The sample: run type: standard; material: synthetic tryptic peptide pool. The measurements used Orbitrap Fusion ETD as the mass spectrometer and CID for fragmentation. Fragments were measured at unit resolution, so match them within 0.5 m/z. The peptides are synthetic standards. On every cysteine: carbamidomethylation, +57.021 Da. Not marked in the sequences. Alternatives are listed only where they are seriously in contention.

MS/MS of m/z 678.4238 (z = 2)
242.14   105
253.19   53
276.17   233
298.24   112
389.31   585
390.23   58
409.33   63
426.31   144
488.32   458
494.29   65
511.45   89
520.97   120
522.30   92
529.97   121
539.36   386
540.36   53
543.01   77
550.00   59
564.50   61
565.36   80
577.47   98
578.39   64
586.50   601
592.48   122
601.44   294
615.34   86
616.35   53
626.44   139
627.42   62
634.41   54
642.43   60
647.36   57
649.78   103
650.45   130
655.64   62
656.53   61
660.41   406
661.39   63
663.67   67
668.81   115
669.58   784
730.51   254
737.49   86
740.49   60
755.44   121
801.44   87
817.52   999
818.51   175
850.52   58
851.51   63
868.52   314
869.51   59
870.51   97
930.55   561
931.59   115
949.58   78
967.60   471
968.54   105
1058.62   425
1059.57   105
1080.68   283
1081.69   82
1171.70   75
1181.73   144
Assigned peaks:
m/z 276.17: y2+ +TR
m/z 389.31: y3+ +L
m/z 488.32: y4+ +V
m/z 601.44: y5+ +I
m/z 730.51: y6+ +E
m/z 817.52: y7+ +S
m/z 930.55: y8+ +L
m/z 1058.62: y9+ +Q
m/z 529.97: y9++
m/z 1171.70: y10+ +I
m/z 586.50: y10++
m/z 298.24: b3+ +ALI
m/z 426.31: b4+ +Q
m/z 539.36: b5+ +L
m/z 626.44: b6+ +S
m/z 755.44: b7+ +E
m/z 868.52: b8+ +I
m/z 967.60: b9+ +V
m/z 1080.68: b10+ +L
m/z 1181.73: b11+ +T
m/z 520.97: y9-H2O++
m/z 577.47: y10-H2O++
m/z 522.30: b5-NH3+
m/z 737.49: b7-H2O+
m/z 850.52: b8-H2O+
m/z 851.51: b8-NH3+
m/z 949.58: b9-H2O+
m/z 511.45: a5+
m/z 669.58: precursor-H2O++
m/z 390.23: y3+ 13C
m/z 540.36: b5+ 13C
m/z 627.42: b6+ 13C
m/z 818.51: y7+ 13C
m/z 869.51: b8+ 13C
m/z 931.59: y8+ 13C
m/z 968.54: b9+ 13C
m/z 1059.57: y9+ 13C
m/z 1081.69: b10+ 13C
Matches: {"ALIQLSEIVLTR": "99%"}
Modifications: none; Theoretical neutral mass: 1354.8184 Da; Precursor error: +10.8 ppm; Bond coverage: 10 of 11; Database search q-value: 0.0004; Measured neutral mass: 1354.833 Da; Termini: one end was not made by the enzyme